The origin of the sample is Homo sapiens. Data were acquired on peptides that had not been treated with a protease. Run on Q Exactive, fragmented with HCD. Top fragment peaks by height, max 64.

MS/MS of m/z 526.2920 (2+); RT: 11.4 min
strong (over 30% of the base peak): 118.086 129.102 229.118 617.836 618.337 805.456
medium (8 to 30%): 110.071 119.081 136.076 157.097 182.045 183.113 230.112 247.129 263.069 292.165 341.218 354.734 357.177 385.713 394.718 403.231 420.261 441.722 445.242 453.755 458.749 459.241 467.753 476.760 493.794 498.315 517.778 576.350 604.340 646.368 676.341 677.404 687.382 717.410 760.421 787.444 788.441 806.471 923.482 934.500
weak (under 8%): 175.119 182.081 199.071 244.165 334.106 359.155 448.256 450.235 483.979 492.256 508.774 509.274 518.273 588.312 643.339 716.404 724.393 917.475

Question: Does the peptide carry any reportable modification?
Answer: The answer is no.

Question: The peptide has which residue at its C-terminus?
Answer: The residue is valine (V).

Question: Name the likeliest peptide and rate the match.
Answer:
* KYKGVTQEV 0.99

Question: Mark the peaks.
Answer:
y1: 118.09
internal-GV-CO: 129.10
imm Y: 136.08
internal-GV: 157.10
y2-H2O: 229.12
internal-TQ: 230.11
y2: 247.13
b2: 292.17
y3-H2O: 357.18
internal-TQE: 359.16
b7-NH3(2+): 394.72
b7(2+): 403.23
b3: 420.26
internal-YKGV: 448.26
b8-H2O(2+): 458.75
b8-NH3(2+): 459.24
b8(2+): 467.75
prec-NH3(2+): 517.78
b5: 576.35
b6: 677.40
y7: 760.42
b7-H2O: 787.44
b7: 805.46
b8-NH3: 917.48
y8: 923.48
b8: 934.50